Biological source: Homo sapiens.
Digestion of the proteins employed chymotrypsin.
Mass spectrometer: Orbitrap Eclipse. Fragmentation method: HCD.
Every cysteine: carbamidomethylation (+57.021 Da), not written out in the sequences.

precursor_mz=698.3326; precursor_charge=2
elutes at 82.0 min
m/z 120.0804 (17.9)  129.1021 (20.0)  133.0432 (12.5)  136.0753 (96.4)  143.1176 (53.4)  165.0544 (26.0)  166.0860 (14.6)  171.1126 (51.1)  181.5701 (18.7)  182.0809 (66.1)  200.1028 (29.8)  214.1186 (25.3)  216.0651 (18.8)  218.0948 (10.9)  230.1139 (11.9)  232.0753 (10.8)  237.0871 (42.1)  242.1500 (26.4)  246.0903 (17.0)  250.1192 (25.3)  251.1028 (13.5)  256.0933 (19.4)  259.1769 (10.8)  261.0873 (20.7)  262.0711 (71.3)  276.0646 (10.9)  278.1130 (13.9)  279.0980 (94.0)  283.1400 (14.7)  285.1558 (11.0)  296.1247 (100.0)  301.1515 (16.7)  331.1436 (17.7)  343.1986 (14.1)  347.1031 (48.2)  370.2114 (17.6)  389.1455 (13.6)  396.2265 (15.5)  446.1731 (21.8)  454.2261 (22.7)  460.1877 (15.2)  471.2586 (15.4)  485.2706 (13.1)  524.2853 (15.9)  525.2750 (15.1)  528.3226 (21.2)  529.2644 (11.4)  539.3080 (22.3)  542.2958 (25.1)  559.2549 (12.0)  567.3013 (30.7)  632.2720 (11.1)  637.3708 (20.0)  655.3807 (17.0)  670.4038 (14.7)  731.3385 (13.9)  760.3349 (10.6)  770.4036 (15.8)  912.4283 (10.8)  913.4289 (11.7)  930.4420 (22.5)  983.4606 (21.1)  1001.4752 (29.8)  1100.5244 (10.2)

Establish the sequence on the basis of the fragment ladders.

At charge 2+, a precursor m/z of 698.3326 gives a neutral mass of 1394.651 Da.

The b ladder begins at 1.007 (a proton) and is read from the N-terminus:
b2 171.1126: +170.1053 = perhaps A + V, or G + L/I (order unknown)
b3 242.1500: +71.0374 = A
b4 370.2114: +128.0614 = Q
b5 471.2586: +101.0472 = T
b6 542.2958: +71.0372 = A
b7 655.3807: +113.0849 = L/I
b8 770.4036: +115.0229 = D
b9 930.4420: +160.0384 = C(+57.02)
b10 1001.4752: +71.0332 = A
b11 1100.5244: +99.0492 = V
From the end of the b ladder to the whole peptide (MH+, less water): 277.12 = perhaps N + Y (order unknown)

Putting the steps together: (170.1053 Da)AQTALDCAV(277.12 Da). This is not a full sequence. Any L could be I.

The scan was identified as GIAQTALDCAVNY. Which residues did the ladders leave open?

Gap 170.1053 -> GI (170.106)
Gap 277.12 -> NY (277.106)
Total: 1394.650 Da calculated, 1394.651 Da from the precursor.

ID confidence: 99%
Fragment assignments: y1 at 182.0809 | y2 at 296.1247 | b2 at 171.1126 | b3 at 242.1500 | b4 at 370.2114 | b5 at 471.2586 | b6 at 542.2958 | b7 at 655.3807 | b8 at 770.4036 | b9 at 930.4420 | b10 at 1001.4752 | b11 at 1100.5244 | y2-H2O at 278.1130 | y2-NH3 at 279.0980 | b5-NH3 at 454.2261 | b6-H2O at 524.2853 | b6-NH3 at 525.2750 | b7-H2O at 637.3708 | b9-H2O at 912.4283 | b10-H2O at 983.4606 | a2 at 143.1176 | int(AQ) at 200.1028 | int(VN) at 214.1186 | int(QT) at 230.1139 | int(CA) at 232.0753 | int(DC) at 276.0646 | int(AQT-H2O) at 283.1400 | int(AVN) at 285.1558 | int(AQT) at 301.1515 | int(CAV) at 331.1436 | int(DCA) at 347.1031 | int(DCAV) at 446.1731 | int(ALDC) at 460.1877 | immonium C(cam) at 133.0432 | immonium Y at 136.0753 | b9-H2O M+1 at 913.4289